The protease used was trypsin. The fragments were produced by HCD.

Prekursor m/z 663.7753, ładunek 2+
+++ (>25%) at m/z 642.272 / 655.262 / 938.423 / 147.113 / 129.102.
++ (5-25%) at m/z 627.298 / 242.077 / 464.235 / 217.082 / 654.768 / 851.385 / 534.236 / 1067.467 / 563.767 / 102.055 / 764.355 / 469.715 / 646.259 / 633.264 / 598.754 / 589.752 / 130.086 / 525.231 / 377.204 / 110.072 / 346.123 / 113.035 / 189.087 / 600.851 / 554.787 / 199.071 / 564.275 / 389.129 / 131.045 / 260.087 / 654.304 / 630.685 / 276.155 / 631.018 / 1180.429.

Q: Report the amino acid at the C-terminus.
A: K, lysine.

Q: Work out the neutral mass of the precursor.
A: The value is 1325.536 Da, the product of (m/z − 1.00728) and 2.

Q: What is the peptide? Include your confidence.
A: [+43.0058]-SEESSHYSTEK
Confidence: 99%
Other contenders: none in contention

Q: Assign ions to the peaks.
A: 147.11 y1 | 276.16 y2 | 377.20 y3 | 464.24 y4 | 627.30 y5 | 764.36 y6 | 851.39 y7 | 938.42 y8 | 469.72 y8^2+ | 1067.47 y9 | 534.24 y9^2+ | 598.75 y10^2+ | 131.05 b1 | 260.09 b2 | 389.13 b3 | 1180.43 b10 | 129.10 y1-H2O | 130.09 y1-NH3 | 525.23 y9-H2O^2+ | 589.75 y10-H2O^2+ | 242.08 b2-H2O | 654.77 prec-H2O^2+ | 655.26 prec-NH3^2+ | 189.09 ST internal | 199.07 ES-H2O internal | 217.08 ES internal | 346.12 EES internal | 102.06 immonium E | 110.07 immonium H

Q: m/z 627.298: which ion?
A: m/z 627.298 is y5: the last 5 residues (YSTEK), charge 1+.